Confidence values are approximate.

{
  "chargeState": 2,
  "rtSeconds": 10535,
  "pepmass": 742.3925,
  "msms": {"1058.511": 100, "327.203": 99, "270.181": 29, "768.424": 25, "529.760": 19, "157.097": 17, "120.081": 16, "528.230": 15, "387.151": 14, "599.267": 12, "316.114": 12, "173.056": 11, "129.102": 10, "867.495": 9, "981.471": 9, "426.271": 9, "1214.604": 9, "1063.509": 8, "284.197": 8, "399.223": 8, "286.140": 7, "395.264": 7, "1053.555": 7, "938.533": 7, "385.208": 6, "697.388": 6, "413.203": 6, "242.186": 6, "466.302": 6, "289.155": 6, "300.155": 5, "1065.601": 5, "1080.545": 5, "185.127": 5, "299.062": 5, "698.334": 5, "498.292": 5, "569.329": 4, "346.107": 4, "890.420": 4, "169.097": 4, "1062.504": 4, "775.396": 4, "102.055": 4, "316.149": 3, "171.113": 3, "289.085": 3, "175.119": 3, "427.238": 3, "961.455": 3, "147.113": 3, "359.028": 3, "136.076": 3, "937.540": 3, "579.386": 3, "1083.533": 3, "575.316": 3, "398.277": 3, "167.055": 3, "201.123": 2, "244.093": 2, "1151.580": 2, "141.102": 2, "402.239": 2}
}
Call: [Carbamyl]-LIGVPADAEALSER 99%
Molecular formula: C63H106N18O23 | Error: +1.8 ppm | Intensity explained: 60% | Bonds covered: 9 of 13 | From protein: Protein Spindly (SPDL1, Q96EA4) | Species: Homo sapiens | Precursor neutral mass: 1482.770 Da | Residues whose order the peaks leave open: A8-E9, A10-E13
Annotated peaks: 102.06: E immonium | 129.10: a1 | 141.10: internal PA-28 | 157.10: b1 | 169.10: internal PA | 171.11: internal IG | 175.12: y1 | 185.13: internal AL | 201.12: internal LS | 242.19: a2 | 270.18: b2 | 316.11: internal DAE | 327.20: b3 | 385.21: internal AEAL | 387.15: internal ADAE | 398.28: a4 | 426.27: b4 | 529.76: y10^2 | 575.32: y5 | 775.40: y7 | 890.42: y8 | 961.46: y9 | 1058.51: y10 | 1214.60: y12

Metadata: Derived from Homo sapiens. Conditions of this sample: material: cells; strain: 143B.TK- and its rho0 derivative (mixed); method: SILAC labelling, Q Exactive; silac mix: rho0 cells versus parental 143B.TK- cells. The proteins were cleaved with trypsin. The data were collected using HCD fragmentation.